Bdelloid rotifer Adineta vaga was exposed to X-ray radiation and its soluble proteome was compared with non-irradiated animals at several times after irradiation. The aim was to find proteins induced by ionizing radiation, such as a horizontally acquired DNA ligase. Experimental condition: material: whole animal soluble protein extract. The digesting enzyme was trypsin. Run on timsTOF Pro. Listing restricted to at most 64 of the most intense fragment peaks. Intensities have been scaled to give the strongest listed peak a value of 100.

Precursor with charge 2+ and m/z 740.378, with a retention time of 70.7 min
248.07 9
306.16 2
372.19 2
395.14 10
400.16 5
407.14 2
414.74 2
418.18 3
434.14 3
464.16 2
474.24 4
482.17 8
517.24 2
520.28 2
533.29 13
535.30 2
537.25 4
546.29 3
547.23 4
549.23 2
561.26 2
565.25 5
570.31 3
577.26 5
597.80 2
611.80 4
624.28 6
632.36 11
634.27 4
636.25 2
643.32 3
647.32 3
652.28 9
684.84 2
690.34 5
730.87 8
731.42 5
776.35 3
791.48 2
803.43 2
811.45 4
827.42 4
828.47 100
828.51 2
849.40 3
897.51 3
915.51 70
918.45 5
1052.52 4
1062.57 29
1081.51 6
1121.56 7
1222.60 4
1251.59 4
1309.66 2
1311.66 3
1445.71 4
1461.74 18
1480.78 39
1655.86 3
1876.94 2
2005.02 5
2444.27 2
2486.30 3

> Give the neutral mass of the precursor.
That works out to 1478.741 Da: (m/z − 1.00728) × 2.

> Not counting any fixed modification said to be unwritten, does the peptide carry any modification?
Yes, the following: carbamidomethylation on C4.

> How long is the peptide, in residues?
13 residues in total.

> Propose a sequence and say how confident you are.
GLSC(+57.02)FSPVVNIMR, confident

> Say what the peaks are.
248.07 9 int SC(+57.02)
306.16 2 y2
372.19 2 n/a
395.14 10 int SC(+57.02)F
400.16 5 b4-H2O
407.14 2 n/a
414.74 2 y7++
418.18 3 b4
434.14 3 n/a
464.16 2 n/a
474.24 4 n/a
482.17 8 n/a
517.24 2 n/a
520.28 2 n/a
533.29 13 y4
535.30 2 n/a
537.25 4 a5
546.29 3 n/a
547.23 4 b5-H2O
549.23 2 n/a
561.26 2 n/a
565.25 5 b5
570.31 3 n/a
577.26 5 n/a
597.80 2 n/a
611.80 4 y10++
624.28 6 a6
632.36 11 y5
634.27 4 b6-H2O
636.25 2 n/a
643.32 3 n/a
647.32 3 n/a
652.28 9 b6
684.84 2 n/a
690.34 5 n/a
730.87 8 n/a
731.42 5 y6
776.35 3 n/a
791.48 2 n/a
803.43 2 n/a
811.45 4 y7-NH3
827.42 4 n/a
828.47 100 y7
828.51 2 n/a
849.40 3 n/a
897.51 3 y8-H2O
915.51 70 y8
918.45 5 n/a
1052.52 4 n/a
1062.57 29 y9
1081.51 6 n/a
1121.56 7 n/a
1222.60 4 y10
1251.59 4 n/a
1309.66 2 y11
1311.66 3 n/a
1445.71 4 n/a
1461.74 18 n/a
1480.78 39 n/a
1655.86 3 n/a
1876.94 2 n/a
2005.02 5 n/a
2444.27 2 n/a
2486.30 3 n/a